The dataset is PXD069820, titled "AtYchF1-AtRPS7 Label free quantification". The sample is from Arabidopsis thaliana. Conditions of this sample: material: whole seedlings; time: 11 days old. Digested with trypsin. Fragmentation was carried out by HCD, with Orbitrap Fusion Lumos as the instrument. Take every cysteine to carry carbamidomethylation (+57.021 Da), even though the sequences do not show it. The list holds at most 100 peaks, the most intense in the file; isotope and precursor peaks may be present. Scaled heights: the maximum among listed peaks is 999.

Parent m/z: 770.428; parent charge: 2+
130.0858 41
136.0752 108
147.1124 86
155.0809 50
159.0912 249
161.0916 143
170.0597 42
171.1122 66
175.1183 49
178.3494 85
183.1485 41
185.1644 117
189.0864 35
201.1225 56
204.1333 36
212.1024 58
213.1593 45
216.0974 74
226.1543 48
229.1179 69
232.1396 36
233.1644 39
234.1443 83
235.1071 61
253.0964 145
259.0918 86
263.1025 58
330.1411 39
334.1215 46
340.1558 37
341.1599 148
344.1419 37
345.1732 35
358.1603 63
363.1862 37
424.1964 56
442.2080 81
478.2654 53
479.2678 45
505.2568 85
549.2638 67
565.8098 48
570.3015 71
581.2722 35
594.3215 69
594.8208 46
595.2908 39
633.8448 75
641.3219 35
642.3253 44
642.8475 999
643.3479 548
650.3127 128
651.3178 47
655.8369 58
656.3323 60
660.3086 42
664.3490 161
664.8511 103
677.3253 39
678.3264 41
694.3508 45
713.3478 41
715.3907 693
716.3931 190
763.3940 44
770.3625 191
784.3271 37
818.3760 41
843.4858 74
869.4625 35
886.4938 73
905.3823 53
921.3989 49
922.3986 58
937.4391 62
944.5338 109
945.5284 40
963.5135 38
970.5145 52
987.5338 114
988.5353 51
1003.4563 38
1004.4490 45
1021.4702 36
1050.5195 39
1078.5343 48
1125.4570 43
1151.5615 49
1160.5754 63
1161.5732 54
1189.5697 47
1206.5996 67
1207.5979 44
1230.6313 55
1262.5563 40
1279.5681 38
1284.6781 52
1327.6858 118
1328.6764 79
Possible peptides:
#1 LVPGWTK(+43.01)PICIGR | 85%
Modifications: carbamylation on K7
Calculated monoisotopic mass: 1538.8392 Da
Intensity explained: 30%
Measured neutral mass: 1538.841 Da
Assigned peaks:
- W immonium, 159.0912
- y1+, 175.1183
- a2+, 185.1644
- b2+, 213.1593
- y2+, 232.1396
- PGW internal, 341.1599
- PGWT internal, 442.2080
- y4+, 505.2568
- y11-NH3++, 655.8369
- y11-NH3++ 13C, 656.3323
- y11++, 664.3490
- y11++ 13C, 664.8511
- y6+, 715.3907
- y6+ 13C, 716.3931
- y7-NH3+, 869.4625
- y7+, 886.4938
- y8-NH3+, 970.5145
- y8+, 987.5338
- y8+ 13C, 988.5353
- y10+, 1230.6313
- y11+, 1327.6858